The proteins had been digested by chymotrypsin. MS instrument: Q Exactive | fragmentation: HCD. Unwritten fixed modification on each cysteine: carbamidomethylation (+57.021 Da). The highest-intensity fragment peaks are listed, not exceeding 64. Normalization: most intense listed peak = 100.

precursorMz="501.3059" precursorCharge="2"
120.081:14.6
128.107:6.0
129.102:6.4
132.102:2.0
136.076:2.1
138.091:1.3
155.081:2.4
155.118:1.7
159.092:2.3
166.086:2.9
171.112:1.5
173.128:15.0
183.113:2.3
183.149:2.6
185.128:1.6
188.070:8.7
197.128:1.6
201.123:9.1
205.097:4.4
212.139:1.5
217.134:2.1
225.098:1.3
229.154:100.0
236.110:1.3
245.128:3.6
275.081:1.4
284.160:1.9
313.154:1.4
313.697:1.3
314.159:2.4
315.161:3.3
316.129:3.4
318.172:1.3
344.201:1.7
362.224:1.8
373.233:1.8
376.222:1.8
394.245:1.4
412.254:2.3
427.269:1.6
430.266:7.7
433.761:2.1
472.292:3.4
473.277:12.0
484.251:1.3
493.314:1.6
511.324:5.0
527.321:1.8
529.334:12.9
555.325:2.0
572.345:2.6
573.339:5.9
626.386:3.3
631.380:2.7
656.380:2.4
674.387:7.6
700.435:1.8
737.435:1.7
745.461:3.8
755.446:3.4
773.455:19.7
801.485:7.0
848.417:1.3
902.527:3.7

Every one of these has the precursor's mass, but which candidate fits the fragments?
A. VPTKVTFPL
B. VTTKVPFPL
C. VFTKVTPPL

Candidate B, VTTKVPFPL. The matched b and y ions number 8 for A, 14 for B and 4 for C.

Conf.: secure, 99%
Annotated peaks: y1 (132.102), y2 (229.154), y3 (376.222), y4 (473.277), y5 (572.345), y6 (700.435), y7 (801.485), y8 (902.527), b2 (201.123), b4 (430.266), b5 (529.334), b6 (626.386), b6(2+) (313.697), b7 (773.455), b2-H2O (183.113), b3-H2O (284.160), b4-H2O (412.254), b5-H2O (511.324), b7-H2O (755.446), a2 (173.128), a7 (745.461), internal VP (197.128), internal PF-CO (217.134), internal PF (245.128), internal KVPF (472.292), F immonium (120.081)